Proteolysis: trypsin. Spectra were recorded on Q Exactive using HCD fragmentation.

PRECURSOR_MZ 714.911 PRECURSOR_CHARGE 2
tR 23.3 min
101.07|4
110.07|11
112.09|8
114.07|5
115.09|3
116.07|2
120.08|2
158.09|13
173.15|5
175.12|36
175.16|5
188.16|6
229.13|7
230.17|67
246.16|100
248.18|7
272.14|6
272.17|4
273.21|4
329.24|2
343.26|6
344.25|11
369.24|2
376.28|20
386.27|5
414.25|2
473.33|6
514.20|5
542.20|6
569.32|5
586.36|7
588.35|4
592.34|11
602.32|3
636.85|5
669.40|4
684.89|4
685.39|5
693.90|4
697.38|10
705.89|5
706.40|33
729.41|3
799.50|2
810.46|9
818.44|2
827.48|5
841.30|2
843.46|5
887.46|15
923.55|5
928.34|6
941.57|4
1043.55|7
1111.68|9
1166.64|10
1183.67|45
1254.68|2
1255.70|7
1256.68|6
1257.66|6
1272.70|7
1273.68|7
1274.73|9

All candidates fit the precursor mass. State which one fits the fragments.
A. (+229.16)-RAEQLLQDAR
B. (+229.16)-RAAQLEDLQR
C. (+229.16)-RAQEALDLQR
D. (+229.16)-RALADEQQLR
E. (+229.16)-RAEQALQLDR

A, (+229.16)-RAEQLLQDAR.

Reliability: 99%
Assigned peaks: immonium Q (101.07); immonium R-NH3 (112.09); y_1-NH3 (158.09); y_1 (175.12); y_2-NH3 (229.13); whole tag (230.17); y_2 (246.16); b_1 (386.27); b_5(2+) (414.25); b_3-NH3 (569.32); b_3 (586.36); b_8(2+) (592.34); y_5 (602.32); b_4-NH3 (697.38); precursor-NH3(2+) (706.40); a_5 (799.50); b_5-NH3 (810.46); b_5 (827.48); y_7 (843.46); b_6-NH3 (923.55); y_9 (1043.55); b_8-NH3 (1166.64); b_8 (1183.67)